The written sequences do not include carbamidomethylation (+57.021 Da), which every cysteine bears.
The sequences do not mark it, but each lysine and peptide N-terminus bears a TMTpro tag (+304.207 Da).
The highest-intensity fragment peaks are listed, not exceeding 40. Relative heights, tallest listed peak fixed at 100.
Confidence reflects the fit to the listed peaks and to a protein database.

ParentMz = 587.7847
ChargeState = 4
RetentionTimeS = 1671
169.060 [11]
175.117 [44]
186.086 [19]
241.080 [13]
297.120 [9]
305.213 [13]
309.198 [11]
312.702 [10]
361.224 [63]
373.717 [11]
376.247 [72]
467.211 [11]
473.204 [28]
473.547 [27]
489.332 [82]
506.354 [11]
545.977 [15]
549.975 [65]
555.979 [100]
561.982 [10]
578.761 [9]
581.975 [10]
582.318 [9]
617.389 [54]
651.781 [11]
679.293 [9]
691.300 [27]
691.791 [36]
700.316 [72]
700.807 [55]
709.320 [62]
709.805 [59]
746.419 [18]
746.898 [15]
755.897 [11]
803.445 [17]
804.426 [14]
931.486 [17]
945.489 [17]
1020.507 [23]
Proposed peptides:
- ALQEGQPEEDETDDRRR (0.90)
Calculated mass: 2347.1325 Da; Matched intensity: 47%; Bonds covered: 7 of 16; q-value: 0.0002; From protein: Leukocyte receptor cluster member 1 (LENG1, Q96BZ8); Organism: Homo sapiens; Observed mass: 2347.110 Da
Labelled peaks:
- y1, 175.12
- int. GQ, 186.09
- intact tag, 305.21
- b1, 376.25
- y11^3, 473.20
- b2, 489.33
- b3, 617.39
- y10-H2O^2, 651.78
- y11-H2O^2, 700.32
- y11-NH3^2, 700.81
- y11^2, 709.32
- b4, 746.42
- b5, 803.45

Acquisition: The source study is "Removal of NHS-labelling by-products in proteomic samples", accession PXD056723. Species in the dataset: Homo sapiens and Bos taurus. Recorded for this sample: strain: Expi293; material: cell line tryptic peptides; treatment: Tris quench. The protease here was trypsin. The instrument in this experiment was Orbitrap Ascend; ions were fragmented by HCD.